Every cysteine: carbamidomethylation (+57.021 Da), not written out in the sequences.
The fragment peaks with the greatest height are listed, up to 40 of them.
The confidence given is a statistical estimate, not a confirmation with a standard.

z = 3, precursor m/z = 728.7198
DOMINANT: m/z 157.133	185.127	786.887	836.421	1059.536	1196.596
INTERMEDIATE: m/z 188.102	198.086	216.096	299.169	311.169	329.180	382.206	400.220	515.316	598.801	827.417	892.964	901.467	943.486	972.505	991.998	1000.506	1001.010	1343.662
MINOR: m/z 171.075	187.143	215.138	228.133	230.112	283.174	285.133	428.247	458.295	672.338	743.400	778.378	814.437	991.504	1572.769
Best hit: AINTLVTQFHSASANNGPTLK (near certain)
Monoisotopic mass: 2183.1335 Da
Error: +1.9 ppm
Share of listed intensity explained: 98%
Precursor neutral mass: 2183.138 Da
Residues whose order the peaks leave open: A1-I2, T7-Q8, P18-K21
Peak labels: a2 = 157.133, b2 = 185.127, int TL-CO = 187.143, int NT-CO = 188.102, int NT-H2O = 198.086, int TL = 215.138, int NT = 216.096, int IN = 228.133, int TQ = 230.112, int FH = 285.133, b3 = 299.169, int INT-H2O = 311.169, int INT = 329.180, b4-H2O = 382.206, b4 = 400.220, int NTLV = 428.247, y4 = 458.295, y5 = 515.316, y12^2 = 598.801, y13^2 = 672.338, y7 = 743.400, y15-NH3^2 = 778.378, y15^2 = 786.887, y8 = 814.437, y16-H2O^2 = 827.417, y16^2 = 836.421, y17^2 = 892.964, y9 = 901.467, y18^2 = 943.486, y10 = 972.505, y19-H2O^2 = 991.504, y19-NH3^2 = 991.998, y19^2 = 1000.506, y19^2 13C = 1001.010, y11 = 1059.536, y12 = 1196.596, y13 = 1343.662, y15 = 1572.769

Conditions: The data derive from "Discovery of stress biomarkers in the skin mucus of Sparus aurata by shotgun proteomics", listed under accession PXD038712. The sample originates from Sparus aurata. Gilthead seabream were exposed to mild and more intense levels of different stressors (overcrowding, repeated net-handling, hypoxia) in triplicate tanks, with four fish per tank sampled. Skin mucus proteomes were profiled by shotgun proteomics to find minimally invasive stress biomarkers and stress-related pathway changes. Conditions of this sample: material: skin mucus; treatment: hypoxia. Proteins were cut into peptides with trypsin. Instrument used: Q Exactive.